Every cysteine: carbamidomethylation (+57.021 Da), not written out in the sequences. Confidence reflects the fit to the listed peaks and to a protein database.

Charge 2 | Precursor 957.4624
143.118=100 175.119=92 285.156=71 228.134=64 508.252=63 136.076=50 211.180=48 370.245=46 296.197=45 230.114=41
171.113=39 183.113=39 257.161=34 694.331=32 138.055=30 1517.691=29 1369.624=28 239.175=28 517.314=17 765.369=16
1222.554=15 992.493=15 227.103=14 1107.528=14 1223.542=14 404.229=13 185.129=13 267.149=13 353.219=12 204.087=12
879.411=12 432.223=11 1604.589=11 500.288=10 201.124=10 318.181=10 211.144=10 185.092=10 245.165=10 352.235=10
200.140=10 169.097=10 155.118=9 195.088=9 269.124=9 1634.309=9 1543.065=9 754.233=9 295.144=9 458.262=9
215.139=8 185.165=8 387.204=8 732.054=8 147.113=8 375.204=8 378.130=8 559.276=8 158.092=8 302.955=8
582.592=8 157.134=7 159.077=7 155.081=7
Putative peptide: GIGGLFFDDLNAWGFER
Assignment confidence: very high
Also possible: none close
Chemical formula: C90H124N22O25; Precursor error: -0.3 ppm; Bond coverage: 12 of 16; From protein: Oxygen-dependent coproporphyrinogen-III oxidase (hemF, A0ABR9Z6U5); Protein's organism: Vibrio anguillarum; Measured neutral mass: 1912.910 Da
Labelled peaks: y1 +R at 175.119; y4 +GFE at 508.252; y5 +W at 694.331; y6 +A at 765.369; y7 +N at 879.411; y8 +L at 992.493; y9 +D at 1107.528; y10 +D at 1222.554; y11 +F at 1369.624; b2 +GI at 171.113; b3 +G at 228.134; b4 +G at 285.156; y1-NH3 at 158.092; a2 at 143.118; a3 at 200.140; a4 at 257.161; int(FF-CO) at 267.149; int(FF) at 295.144; int(GLF) at 318.181; int(GGLF) at 375.204; int(FDD) at 378.130

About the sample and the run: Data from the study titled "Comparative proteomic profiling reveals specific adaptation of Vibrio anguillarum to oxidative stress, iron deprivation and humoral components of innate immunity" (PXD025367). Organism of origin: Vibrio anguillarum. The sample was digested using trypsin. Note that the data were acquired on Q Exactive with HCD fragmentation.